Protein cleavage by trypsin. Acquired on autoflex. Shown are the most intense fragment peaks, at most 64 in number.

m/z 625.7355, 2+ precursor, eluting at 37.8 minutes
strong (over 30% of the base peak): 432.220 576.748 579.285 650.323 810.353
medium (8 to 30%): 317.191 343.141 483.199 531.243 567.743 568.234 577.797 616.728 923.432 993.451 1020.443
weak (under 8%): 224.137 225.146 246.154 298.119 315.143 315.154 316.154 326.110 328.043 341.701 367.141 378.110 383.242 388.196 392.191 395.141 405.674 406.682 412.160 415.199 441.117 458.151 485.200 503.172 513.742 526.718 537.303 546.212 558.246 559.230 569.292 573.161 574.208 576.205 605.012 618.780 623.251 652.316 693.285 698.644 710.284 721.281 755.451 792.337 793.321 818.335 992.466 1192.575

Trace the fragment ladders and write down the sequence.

At charge 2+, a precursor m/z of 625.7355 gives a neutral mass of 1249.456 Da.

With water plus a proton (19.018) as the starting point, the y ladder from the C-terminus reads:
y2 246.154: +227.136 = perhaps A + R, or L/I + N, or Q + V (order unknown)
y3 317.191: +71.037 = A
y4 432.220: +115.029 = D
y5 579.285: +147.065 = F
y6 650.323: +71.038 = A
y7 810.353: +160.030 = C(+57.02)
y8 923.432: +113.079 = L/I
How far from the last y ion to MH+? 327.03 = a gap (residues unknown)

Sequence with mass gaps: <327.03>LC[Carbamidomethyl]AFDA<227.136>. L = Leu or Ile.

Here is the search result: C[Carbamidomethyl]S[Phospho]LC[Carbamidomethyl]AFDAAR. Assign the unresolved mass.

327.03 = C[Carbamidomethyl]S[Phospho] (calculated 327.029)
227.136 = AR (calculated 227.138)
Whole peptide: calculated 1249.462 Da, measured 1249.456.

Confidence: 99%
Identified fragments: y(2) = 246.154, y(3) = 317.191, y(4) = 432.220, y(5) = 579.285, y(6) = 650.323, y(7) = 810.353, y(7)²⁺ = 405.674, y(8) = 923.432, b(3) = 441.117, y(7)-H2O = 792.337, y(7)-NH3 = 793.321, y(9)-H3PO4 = 992.466, b(3)-H3PO4 = 343.141, b(4)-H3PO4 = 503.172, b(5)-H3PO4 = 574.208, b(6)-H3PO4 = 721.281, p-H3PO4²⁺ = 576.748, p-H2O²⁺ = 616.728